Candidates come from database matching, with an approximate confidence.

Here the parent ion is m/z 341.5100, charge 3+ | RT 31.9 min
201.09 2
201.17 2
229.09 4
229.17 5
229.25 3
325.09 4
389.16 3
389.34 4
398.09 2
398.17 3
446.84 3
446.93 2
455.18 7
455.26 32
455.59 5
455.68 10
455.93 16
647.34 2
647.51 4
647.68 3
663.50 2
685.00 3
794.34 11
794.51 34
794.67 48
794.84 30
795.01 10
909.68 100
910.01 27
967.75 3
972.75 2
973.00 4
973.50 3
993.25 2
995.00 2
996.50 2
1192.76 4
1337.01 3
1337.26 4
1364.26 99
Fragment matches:
389.34	y3 +NKK
647.51	y5 +EE
794.67	y6 +F
398.17	y6^2
909.68	y7 +D
455.26	y7^2
229.17	b2 +ID
201.17	a2
Rank 1: IDFEENKK, probability 0.95
Modifications: none
Intensity explained: 38%
Bond coverage: 4 of 7
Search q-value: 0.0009

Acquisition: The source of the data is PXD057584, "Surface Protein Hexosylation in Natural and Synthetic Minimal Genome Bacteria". The study covers Mycoplasmoides genitalium G37 and Mycoplasma mycoides subsp. capri str. GM12. The study tests whether the surface protein hexosylation system, which uses hexoses cleaved from exogenous oligosaccharides, is conserved in minimal-genome mycoplasmas, including the synthetic minimal bacterium JCVI-Syn3A. Membrane-enriched proteins were digested and analysed by LC-MS/MS to find hexosylated peptides and sites. The sample: strain: JCVI-Syn3A; material: membrane-enriched cell fraction; genotype: synthetic minimal genome; medium: SP4 medium with 3 mg/mL maltose; time: stationary phase; extract: trypsin/Lys-C digest, C18 cleanup. Digestion enzyme: trypsin. The mass spectrometer used for acquisition was LTQ Orbitrap Velos Pro. Fragment masses are of low resolution, good to about 0.5 m/z.